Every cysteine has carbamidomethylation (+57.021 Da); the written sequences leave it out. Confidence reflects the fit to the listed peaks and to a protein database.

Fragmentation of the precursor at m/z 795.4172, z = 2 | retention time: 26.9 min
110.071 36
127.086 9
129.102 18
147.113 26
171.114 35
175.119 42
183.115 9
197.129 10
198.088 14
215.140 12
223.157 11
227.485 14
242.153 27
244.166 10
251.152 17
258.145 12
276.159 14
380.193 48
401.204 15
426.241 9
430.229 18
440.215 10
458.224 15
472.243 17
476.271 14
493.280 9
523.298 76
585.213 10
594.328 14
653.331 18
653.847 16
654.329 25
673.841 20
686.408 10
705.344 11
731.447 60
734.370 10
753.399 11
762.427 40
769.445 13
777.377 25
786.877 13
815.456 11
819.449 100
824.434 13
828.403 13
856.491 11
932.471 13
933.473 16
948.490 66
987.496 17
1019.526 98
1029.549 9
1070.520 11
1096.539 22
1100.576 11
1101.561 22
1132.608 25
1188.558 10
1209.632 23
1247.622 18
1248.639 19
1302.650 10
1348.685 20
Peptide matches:
1. AVATDLAEGPAAPGPPR (0.99)
Modified residues: none; Chemical formula: C69H112N20O23; Calculated monoisotopic mass: 1588.8209 Da; Precursor mass error: -0.7 ppm; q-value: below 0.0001; Neutral mass: 1588.820 Da
Peak identities:
b2 171.114
y1 175.119
b3 242.153
int(ATDL) 401.204
y4 426.241
a5 430.229
b5-18 440.215
b5 458.224
y5 523.298
y6 594.328
y8 762.427
y9 819.449
b9 828.403
y10 948.490
y11 1019.526
y12 1132.608
y13 1247.622
y14 1348.685

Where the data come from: The biological source of the sample is Bos taurus. The sample: strain: Holstein; material: rumen epithelium. The peptides result from digestion with trypsin. Instrument = Q Exactive HF; fragmentation = HCD.